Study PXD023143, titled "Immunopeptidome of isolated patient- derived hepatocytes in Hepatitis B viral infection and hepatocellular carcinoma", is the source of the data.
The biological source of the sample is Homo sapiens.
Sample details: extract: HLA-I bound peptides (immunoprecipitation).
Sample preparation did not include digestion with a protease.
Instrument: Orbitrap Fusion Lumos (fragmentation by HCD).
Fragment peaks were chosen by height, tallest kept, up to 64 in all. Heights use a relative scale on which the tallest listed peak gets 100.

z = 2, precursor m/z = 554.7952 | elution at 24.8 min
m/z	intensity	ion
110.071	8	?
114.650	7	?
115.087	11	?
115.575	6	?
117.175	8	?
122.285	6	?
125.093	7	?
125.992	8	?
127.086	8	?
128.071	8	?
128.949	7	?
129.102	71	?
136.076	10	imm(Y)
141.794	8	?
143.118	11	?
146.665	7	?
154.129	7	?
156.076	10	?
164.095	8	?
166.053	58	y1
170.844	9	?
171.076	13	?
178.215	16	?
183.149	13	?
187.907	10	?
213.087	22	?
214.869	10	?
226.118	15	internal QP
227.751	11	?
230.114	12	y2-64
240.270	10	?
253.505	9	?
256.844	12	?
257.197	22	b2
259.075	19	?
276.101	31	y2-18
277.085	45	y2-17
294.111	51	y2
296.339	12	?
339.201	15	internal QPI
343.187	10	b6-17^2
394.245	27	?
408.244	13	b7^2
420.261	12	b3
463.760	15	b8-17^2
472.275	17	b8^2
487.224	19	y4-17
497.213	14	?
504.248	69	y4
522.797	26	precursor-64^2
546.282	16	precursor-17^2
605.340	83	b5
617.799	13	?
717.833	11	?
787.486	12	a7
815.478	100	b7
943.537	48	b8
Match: KKYGQPIQM[Oxidation] [99%]
PTMs: oxidation on M9; Molecular formula: C49H81N13O14S; Calculated mass: 1107.5747 Da; Precursor mass error: +1.1 ppm; Cleavages seen: 5 of 8; Residues whose order the peaks leave open: G4-Q5, P6-I7